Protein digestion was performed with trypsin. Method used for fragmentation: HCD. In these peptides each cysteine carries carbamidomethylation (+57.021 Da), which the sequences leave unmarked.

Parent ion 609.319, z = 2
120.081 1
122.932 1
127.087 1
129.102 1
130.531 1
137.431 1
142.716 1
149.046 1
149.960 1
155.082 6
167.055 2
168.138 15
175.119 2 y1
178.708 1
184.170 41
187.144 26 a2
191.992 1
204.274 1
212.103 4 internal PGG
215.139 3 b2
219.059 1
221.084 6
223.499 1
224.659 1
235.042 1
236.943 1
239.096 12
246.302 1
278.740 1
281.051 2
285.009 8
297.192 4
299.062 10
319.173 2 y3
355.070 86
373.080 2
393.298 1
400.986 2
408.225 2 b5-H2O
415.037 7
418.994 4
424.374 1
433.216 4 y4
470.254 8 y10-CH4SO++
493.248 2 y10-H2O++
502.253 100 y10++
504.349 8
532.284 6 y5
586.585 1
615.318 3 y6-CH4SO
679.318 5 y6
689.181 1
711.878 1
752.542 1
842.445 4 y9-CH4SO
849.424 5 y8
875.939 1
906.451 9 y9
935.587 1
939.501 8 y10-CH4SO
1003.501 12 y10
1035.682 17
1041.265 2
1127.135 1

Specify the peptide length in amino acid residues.
The peptide has 12 residues.

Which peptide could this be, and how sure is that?
TLPGGIM(+15.99)VNGSR (99%)